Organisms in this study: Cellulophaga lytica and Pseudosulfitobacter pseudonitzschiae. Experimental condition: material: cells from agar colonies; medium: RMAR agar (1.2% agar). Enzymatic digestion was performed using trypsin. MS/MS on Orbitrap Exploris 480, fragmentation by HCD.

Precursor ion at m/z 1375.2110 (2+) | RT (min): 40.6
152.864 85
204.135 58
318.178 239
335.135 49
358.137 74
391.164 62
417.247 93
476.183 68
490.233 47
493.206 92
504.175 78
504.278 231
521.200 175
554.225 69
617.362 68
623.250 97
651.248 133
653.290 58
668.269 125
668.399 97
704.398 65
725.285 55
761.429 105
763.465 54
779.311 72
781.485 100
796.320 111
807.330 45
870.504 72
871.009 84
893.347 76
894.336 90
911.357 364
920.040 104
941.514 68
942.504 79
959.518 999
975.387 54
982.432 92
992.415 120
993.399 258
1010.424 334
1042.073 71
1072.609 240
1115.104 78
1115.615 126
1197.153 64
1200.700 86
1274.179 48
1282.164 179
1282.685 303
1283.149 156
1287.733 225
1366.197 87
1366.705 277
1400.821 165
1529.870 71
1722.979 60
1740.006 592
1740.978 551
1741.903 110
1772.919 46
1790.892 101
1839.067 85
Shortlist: {"ADGNYFQDVPLEISKLPTGSLSVNGK": "firm"}
Modifications: none
Elemental formula: C122H193N31O41
Calculated monoisotopic mass: 2748.3970 Da
Explained intensity: 79%
Bonds covered: 20 of 25
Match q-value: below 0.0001
Protein match: Peptidase M28 (Celly_3141, F0RE03)
Location: 90-115
Protein's organism: Cellulophaga lytica
Observed mass: 2748.407 Da
Residues whose order the peaks leave open: A1-D2, G3-N4, P10-L11, P17-T18, G25-K26
Fragment annotation:
152.864 85 n/a
204.135 58 y2
318.178 239 y3
335.135 49 int(GNY)
358.137 74 b4
391.164 62 int(FQD)
417.247 93 y4
476.183 68 n/a
490.233 47 int(FQDV)
493.206 92 a5
504.175 78 b5-NH3
504.278 231 y5
521.200 175 b5
554.225 69 int(YFQD)
617.362 68 y6
623.250 97 n/a
651.248 133 b6-NH3
653.290 58 n/a
668.269 125 b6
668.399 97 int(PLEISK)
704.398 65 y7
725.285 55 n/a
761.429 105 y8
763.465 54 n/a
779.311 72 b7-NH3
781.485 100 n/a
796.320 111 b7
807.330 45 n/a
870.504 72 y17²⁺
871.009 84 y17²⁺ M+1
893.347 76 b8-H2O
894.336 90 b8-NH3
911.357 364 b8
920.040 104 y18²⁺
941.514 68 y10-H2O
942.504 79 y10-NH3
959.518 999 y10
975.387 54 n/a
982.432 92 a9
992.415 120 b9-H2O
993.399 258 b9-NH3
1010.424 334 b9
1042.073 71 n/a
1072.609 240 y11
1115.104 78 y21²⁺
1115.615 126 y21²⁺ M+1
1197.153 64 n/a
1200.700 86 y12
1274.179 48 n/a
1282.164 179 y24²⁺
1282.685 303 n/a
1283.149 156 n/a
1287.733 225 y13
1366.197 87 prec-H2O²⁺
1366.705 277 prec-NH3²⁺
1400.821 165 y14
1529.870 71 y15
1722.979 60 y17-NH3
1740.006 592 y17
1740.978 551 n/a
1741.903 110 n/a
1772.919 46 b16-H2O
1790.892 101 b16
1839.067 85 y18